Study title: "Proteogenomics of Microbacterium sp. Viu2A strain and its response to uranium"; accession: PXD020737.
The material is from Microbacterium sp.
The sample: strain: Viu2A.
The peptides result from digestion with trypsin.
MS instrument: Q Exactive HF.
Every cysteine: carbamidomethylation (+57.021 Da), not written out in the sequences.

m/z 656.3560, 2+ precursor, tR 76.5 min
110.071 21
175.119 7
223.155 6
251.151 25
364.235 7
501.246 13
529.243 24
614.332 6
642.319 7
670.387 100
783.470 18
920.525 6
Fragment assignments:
imm H	110.071
y1	175.119
int LH-28	223.155
int LH	251.151
int LHI	364.235
a4	501.246
b4	529.243
a5	614.332
b5	642.319
y6	670.387
y7	783.470
y8	920.525
Suggested sequence: YDLHIPGELVR [fairly confident]
Elemental formula: C60H94N16O17; Calculated monoisotopic mass: 1310.6983 Da; Matched intensity: 100%; Bonds covered: 4 of 10; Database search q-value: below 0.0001; Measured neutral mass: 1310.697 Da; Order not shown by the fragments: Y1-L3, P6-V10